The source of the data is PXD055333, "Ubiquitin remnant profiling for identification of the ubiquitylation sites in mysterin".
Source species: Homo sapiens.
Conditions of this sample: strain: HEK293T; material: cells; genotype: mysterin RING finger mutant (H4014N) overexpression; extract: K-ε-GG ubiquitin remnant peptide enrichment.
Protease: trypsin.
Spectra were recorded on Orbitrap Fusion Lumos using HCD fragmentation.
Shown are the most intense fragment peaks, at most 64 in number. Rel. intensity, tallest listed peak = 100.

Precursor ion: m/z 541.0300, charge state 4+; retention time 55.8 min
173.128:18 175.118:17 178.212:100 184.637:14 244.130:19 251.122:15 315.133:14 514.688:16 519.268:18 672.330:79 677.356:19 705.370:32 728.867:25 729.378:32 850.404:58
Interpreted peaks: 175.118 is y1, 251.122 is a2, 672.330 is y11(2+), 677.356 is y16(3+), 705.370 is b5, 728.867 is y12(2+), 850.404 is y7
Rank 1: MFK[+114.0429]ALIGK[+114.0429]GHPEFSTNR (0.35); else anything else (0.65)